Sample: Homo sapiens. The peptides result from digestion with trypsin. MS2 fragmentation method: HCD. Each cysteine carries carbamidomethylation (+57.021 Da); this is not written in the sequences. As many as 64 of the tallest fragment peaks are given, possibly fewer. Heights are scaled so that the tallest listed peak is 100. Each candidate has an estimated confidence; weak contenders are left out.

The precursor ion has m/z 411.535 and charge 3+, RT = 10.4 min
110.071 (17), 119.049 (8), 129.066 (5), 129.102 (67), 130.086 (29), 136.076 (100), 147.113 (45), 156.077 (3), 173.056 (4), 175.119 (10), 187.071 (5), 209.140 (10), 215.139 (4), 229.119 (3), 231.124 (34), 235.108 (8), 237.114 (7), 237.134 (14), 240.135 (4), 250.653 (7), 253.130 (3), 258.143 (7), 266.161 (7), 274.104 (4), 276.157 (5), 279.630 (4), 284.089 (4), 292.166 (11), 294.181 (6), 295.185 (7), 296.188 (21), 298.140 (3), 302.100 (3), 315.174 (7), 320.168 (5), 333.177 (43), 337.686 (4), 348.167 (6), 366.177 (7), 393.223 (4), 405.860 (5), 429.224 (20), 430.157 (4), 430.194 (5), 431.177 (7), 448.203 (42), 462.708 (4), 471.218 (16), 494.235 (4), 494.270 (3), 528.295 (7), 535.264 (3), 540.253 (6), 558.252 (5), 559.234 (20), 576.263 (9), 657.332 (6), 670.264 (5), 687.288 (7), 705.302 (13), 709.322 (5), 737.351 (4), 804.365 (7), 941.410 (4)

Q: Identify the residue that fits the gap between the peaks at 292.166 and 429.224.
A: Gap: 137.058 | Match: histidine (H) | Residue mass: 137.059

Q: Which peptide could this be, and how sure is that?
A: YKHVEQN[Deamidated]GEK, probability 99%

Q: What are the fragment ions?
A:
136.08	imm(Y)
129.10	y1-18
147.11	y1
333.18	y3
448.20	y4
130.09	y1-17
559.23	y5-17
429.22	b3
110.07	imm(H)
471.22	y8^2
237.13	int. HV
705.30	y6
292.17	b2
209.14	int. HV-28
576.26	y5
258.14	y2-18
431.18	y4-17
366.18	int. HVE
528.30	b4
266.16	int. KH
804.37	y7
687.29	y6-18
657.33	b5
348.17	int. HVE-18
187.07	int. GE
430.19	y4-18
276.16	y2
405.86	precursor-17^3
558.25	y5-18
320.17	b5-18^2
284.09	int. N[Deamidated]GE-18
430.16	int. EQN[Deamidated]G
462.71	y8-17^2
173.06	int. N[Deamidated]G
494.24	int. HVEQ
279.63	y5-18^2
535.26	y9^2
229.12	int. VE
302.10	int. N[Deamidated]GE
494.27	int. KHVE

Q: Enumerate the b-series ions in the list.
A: b2, b3, b4 and b5.

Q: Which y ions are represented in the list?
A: y1, y2, y3, y4, y5, y6, y7, y8 and y9.

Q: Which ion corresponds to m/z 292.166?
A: For m/z 292.166, the assignment is b2: the first 2 residues (YK), charge 1+.

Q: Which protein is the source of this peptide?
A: Sorting nexin-27 (SNX27, Q96L92), residues 170 to 179.